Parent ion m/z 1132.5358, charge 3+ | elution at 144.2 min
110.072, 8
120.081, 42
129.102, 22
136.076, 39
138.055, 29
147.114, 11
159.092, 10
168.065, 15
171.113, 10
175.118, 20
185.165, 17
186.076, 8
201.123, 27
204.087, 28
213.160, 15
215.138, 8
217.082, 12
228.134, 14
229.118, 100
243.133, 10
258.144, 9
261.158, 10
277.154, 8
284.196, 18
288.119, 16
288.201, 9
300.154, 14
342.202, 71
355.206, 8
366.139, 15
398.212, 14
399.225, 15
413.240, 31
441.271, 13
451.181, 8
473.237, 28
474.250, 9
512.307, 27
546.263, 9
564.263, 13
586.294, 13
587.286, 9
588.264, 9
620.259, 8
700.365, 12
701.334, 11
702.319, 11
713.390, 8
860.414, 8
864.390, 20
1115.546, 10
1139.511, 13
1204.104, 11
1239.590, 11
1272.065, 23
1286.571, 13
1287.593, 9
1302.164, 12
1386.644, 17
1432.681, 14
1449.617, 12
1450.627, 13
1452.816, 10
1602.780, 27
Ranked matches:
1) VEIVAINDPFIDLNYMVYM[+15.9949]FQYDSTH[+57.0215]GK (0.30)
2) other (0.70)
Peak identities: 110.072 imm H, 120.081 imm F, 129.102 y1-H2O, 136.076 imm Y, 147.114 y1, 201.123 a2, 229.118 b2, 284.196 internal IVA, 342.202 b3, 398.212 y3, 413.240 internal EIVA, 441.271 b4, 473.237 internal DPFI, 512.307 b5, 586.294 y5, 700.365 internal PFIDLN, 701.334 y6, 864.390 y7, 1139.511 y9, 1286.571 y10, 1449.617 y11, 1450.627 y11 13C

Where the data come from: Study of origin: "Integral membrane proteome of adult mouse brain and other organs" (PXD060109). Species sampled: Mus musculus. Experimental condition: genotype: wild type; material: bladder; extract: integral membrane fraction (carbonate-extracted); time: adult. The protein sample was treated with trypsin for digestion.